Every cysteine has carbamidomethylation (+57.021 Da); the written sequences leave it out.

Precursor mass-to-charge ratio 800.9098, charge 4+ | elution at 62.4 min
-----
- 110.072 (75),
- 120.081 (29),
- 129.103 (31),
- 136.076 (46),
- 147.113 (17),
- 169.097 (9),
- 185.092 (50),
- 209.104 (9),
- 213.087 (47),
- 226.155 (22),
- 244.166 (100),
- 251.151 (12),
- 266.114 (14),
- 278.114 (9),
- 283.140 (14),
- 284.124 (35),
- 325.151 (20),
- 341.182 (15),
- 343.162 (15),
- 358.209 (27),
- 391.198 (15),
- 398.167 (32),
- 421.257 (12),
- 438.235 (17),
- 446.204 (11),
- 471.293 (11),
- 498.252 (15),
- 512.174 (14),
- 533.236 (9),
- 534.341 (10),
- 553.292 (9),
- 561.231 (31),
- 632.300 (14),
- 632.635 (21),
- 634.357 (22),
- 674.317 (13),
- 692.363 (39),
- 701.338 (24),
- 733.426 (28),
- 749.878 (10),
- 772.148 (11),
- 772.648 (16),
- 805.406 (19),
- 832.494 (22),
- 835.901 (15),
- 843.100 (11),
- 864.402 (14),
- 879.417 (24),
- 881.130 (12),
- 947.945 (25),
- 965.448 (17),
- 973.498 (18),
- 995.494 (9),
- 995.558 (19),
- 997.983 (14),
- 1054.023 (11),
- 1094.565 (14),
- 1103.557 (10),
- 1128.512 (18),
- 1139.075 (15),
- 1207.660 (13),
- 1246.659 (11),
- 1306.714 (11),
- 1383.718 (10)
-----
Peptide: DPANYILHAVLVHSGDN[Deamidated]HGGHYVVYLNPK
Confidence: secure
Other contenders: nothing close
Molecular formula: C146H214N40O42 | Calculated mass: 3199.5839 Da | Precursor error: +8.2 ppm | Intensity explained: 81% | Cleavages seen: 25 of 28 | Taxon: Homo sapiens
Assignments: 110.072 Imm-H, 129.103 y1-18, 136.076 Imm-Y, 147.113 y1, 169.097 internal-PA, 185.092 a2, 209.104 internal-HA, 213.087 b2, 226.155 y2-18, 244.166 y2, 251.151 internal-LH, 266.114 b3-18, 278.114 internal-NY, 283.140 internal-PAN, 284.124 b3, 341.182 y3-17, 358.209 y3, 391.198 internal-NYI, 398.167 b4, 421.257 internal-LHAV, 446.204 internal-PANY, 471.293 y4, 498.252 b9^2, 533.236 a5, 561.231 b5, 632.300 y17^3, 632.635 y17^3 13C, 634.357 y5, 674.317 b6, 692.363 y12^2, 733.426 y6, 749.878 y13^2, 772.148 y28^4, 805.406 y22^3, 832.494 y7, 835.901 y15^2, 843.100 y23^3, 879.417 y16^2, 947.945 y17^2, 995.494 b9, 995.558 y8, 1054.023 y19^2, 1094.565 b10, 1103.557 y20^2, 1139.075 y21^2, 1207.660 b11, 1246.659 y11, 1306.714 b12, 1383.718 y12

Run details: Sample species: Homo sapiens. Protease used: trypsin. Fragmentation: HCD.